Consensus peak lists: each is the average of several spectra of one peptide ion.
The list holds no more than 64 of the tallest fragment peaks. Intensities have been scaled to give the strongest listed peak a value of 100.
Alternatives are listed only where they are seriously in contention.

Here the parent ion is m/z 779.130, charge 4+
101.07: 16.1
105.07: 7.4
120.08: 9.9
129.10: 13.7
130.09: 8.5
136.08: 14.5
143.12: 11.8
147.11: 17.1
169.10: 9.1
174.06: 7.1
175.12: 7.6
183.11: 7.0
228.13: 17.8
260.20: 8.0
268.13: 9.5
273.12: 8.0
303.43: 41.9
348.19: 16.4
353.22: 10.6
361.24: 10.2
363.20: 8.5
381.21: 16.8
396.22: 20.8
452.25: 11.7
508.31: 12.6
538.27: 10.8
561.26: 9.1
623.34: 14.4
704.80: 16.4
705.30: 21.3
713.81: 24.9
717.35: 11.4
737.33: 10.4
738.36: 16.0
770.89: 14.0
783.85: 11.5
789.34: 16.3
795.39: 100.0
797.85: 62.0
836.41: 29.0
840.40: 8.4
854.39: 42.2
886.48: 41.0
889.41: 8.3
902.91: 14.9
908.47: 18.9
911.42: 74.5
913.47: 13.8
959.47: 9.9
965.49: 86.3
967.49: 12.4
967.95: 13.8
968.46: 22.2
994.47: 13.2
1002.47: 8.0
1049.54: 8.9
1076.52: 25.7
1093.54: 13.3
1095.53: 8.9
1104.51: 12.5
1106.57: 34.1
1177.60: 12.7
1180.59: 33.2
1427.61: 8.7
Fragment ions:
147.11 → y1
260.20 → y2
361.24 → y3
508.31 → y4
623.34 → y5
738.36 → y6
795.39 → y7
908.47 → y8
737.33 → b6
836.41 → b7
561.26 → b10++
129.10 → y1-H2O
130.09 → y1-NH3
1180.59 → y22-NH3++
1104.51 → b10-NH3
101.07 → immonium Q
120.08 → immonium F
Candidates, best first:
1. FDHHSIVGNNWSPALN[+0.9840]ISQSLGDDFTLK: moderate
2. FDHHSIVGNN[+0.9840]WSPALNISQSLGDDFTLK: very low
3. FDHHSIVGN[+0.9840]NWSPALNISQSLGDDFTLK: very low

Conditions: The analysed material came from Escherichia coli. Method used for fragmentation: HCD.